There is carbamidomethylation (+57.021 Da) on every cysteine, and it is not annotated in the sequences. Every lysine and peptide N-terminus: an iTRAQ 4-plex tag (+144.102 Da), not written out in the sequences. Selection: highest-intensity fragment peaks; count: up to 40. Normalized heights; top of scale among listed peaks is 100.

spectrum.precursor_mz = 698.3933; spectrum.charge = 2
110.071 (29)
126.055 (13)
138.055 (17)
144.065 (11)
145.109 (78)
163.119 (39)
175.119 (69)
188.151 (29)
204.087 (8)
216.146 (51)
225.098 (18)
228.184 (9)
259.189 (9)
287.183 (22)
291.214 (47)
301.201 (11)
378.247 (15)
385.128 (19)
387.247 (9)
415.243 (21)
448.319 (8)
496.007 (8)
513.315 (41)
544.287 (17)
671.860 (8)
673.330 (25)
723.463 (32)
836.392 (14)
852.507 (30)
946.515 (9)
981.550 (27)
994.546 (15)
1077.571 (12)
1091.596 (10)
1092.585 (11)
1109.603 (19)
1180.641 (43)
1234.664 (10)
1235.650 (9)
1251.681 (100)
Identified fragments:
175.119 y1
723.463 y4
852.507 y5
981.550 y6
1109.603 y7
1180.641 y8
216.146 b1
287.183 b2
415.243 b3
544.287 b4
673.330 b5
836.392 b6
1091.596 y7-H2O
1092.585 y7-NH3
188.151 a1
259.189 a2
387.247 a3
145.109 tag ion
Best hit: AAQEEYIKR (99%)
Elemental formula: C56[13C]6H102N16[15N]2O18
Share of listed intensity explained: 53%
Cleavages seen: 7 of 8
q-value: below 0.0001

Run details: Taxonomy: Mus musculus. Sample details: material: sperm; itraq mix: Cmtm4 knockout and wild type. Protease: trypsin. The spectra were recorded on Q Exactive.